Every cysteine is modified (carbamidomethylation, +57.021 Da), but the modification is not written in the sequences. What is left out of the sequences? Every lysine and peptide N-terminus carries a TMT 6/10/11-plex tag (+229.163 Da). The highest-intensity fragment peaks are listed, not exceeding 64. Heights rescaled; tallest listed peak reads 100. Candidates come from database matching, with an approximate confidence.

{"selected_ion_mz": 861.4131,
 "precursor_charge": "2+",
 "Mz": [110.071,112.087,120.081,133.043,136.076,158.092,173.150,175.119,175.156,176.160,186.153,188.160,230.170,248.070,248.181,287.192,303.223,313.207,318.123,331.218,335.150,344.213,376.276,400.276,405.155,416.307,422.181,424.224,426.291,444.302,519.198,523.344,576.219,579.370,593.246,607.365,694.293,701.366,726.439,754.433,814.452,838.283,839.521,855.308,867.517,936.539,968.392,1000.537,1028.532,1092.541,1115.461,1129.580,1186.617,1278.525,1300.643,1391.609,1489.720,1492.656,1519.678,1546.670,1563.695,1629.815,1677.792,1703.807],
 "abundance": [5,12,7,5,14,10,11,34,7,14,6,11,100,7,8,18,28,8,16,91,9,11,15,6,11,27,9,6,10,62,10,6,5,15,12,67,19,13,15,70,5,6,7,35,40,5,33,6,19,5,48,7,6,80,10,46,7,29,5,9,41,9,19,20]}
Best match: not identified
Precursor neutral mass: 1720.812 Da

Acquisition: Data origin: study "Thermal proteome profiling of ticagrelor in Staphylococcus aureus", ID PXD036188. The analysed material came from Staphylococcus aureus. The sample was digested using trypsin. Data were collected on Q Exactive.